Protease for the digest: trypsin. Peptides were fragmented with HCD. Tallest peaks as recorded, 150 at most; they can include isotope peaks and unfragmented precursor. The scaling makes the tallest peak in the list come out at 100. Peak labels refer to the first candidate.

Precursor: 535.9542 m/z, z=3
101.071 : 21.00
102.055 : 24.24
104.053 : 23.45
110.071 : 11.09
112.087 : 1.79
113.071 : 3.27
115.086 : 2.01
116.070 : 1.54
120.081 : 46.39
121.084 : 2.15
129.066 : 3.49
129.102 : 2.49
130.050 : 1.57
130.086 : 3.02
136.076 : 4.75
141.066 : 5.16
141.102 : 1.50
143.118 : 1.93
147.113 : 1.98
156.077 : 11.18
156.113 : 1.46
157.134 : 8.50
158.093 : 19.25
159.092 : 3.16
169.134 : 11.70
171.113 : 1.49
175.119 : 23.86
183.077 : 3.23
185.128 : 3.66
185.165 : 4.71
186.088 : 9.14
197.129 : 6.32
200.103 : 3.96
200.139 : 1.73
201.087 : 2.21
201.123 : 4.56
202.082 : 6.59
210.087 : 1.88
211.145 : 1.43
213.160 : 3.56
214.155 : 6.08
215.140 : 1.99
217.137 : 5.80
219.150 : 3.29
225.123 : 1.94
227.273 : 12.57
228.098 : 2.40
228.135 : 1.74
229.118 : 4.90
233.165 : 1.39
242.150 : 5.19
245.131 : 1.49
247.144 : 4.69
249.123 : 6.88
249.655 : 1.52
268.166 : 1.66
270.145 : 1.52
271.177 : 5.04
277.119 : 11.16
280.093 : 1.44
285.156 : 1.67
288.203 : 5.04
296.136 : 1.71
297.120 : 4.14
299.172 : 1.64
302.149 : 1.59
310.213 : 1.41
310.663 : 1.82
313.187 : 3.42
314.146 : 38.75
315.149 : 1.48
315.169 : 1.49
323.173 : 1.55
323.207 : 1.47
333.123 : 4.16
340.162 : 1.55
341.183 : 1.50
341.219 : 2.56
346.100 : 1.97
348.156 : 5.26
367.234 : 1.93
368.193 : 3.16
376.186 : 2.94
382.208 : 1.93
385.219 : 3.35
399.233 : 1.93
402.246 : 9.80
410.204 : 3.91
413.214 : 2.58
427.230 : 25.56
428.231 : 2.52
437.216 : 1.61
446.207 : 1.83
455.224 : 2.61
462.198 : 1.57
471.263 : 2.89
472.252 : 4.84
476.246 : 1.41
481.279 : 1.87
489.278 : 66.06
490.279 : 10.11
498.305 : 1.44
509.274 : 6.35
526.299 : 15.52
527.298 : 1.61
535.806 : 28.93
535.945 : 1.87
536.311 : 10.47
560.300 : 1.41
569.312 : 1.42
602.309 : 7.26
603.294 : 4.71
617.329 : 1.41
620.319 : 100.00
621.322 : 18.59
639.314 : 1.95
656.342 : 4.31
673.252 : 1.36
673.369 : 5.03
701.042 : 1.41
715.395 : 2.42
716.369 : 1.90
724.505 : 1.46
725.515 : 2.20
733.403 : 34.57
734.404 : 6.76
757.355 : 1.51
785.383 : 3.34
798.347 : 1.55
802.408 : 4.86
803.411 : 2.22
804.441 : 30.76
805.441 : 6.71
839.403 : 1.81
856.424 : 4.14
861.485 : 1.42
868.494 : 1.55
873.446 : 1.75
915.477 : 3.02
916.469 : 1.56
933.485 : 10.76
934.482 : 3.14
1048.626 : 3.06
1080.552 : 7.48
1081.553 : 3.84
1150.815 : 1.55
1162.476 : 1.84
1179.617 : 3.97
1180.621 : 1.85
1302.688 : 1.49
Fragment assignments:
y(1) +R: 175.119
y(2) +L: 288.203
y(3) +N: 402.246
y(4) +S: 489.278
y(5) +M: 620.319
y(5)^2: 310.663
y(6) +L: 733.403
y(7) +A: 804.441
y(8) +E: 933.485
y(9) +F: 1080.552
y(10) +V: 1179.617
b(2) +NA: 186.088
b(3) +Q: 314.146
b(4) +I: 427.230
b(5) +V: 526.299
b(6) +F: 673.369
b(7) +E: 802.408
b(8) +A: 873.446
y(2)-NH3: 271.177
y(3)-NH3: 385.219
y(4)-NH3: 472.252
y(5)-H2O: 602.309
y(5)-NH3: 603.294
y(5)-NH3^2: 302.149
y(6)-H2O: 715.395
y(8)-H2O: 915.477
b(3)-H2O: 296.136
b(3)-NH3: 297.120
b(4)-NH3: 410.204
b(5)-NH3: 509.274
b(6)-NH3: 656.342
b(7)-NH3: 785.383
b(8)-NH3: 856.424
a(2): 158.093
a(4): 399.233
a(5): 498.305
AL-CO internal: 157.134
EA-H2O internal: 183.077
AL internal: 185.128
IV-CO internal: 185.165
AQ internal: 200.103
NL-CO internal: 200.139
EA internal: 201.087
SN internal: 202.082
IV internal: 213.160
QI-CO internal: 214.155
LM-CO internal: 217.137
VF-CO internal: 219.150
NL internal: 228.135
QI internal: 242.150
LM internal: 245.131
VF internal: 247.144
FE-CO internal: 249.123
FE internal: 277.119
AQI internal: 313.187
SNL internal: 315.169
MSN internal: 333.123
QIV internal: 341.219
FEA internal: 348.156
VFE internal: 376.186
LMSN internal: 446.207
imm(Q): 101.071
imm(E): 102.055
imm(M): 104.053
imm(R-NH3): 112.087
imm(F): 120.081
imm(F) 13C: 121.084
b(3) 13C: 315.149
b(4) 13C: 428.231
y(4) 13C: 490.279
b(5) 13C: 527.298
y(5) 13C: 621.322
y(6) 13C: 734.404
b(7) 13C: 803.411
y(7) 13C: 805.441
y(8) 13C: 934.482
y(9) 13C: 1081.553
y(10) 13C: 1180.621
Proposed peptide: NAQIVFEALMSNLR [0.99]
Modifications: none
Monoisotopic mass: 1604.8345 Da
Matched intensity: 77%
Backbone bonds with an ion: 12 of 13
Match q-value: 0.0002
Precursor neutral mass: 1604.841 Da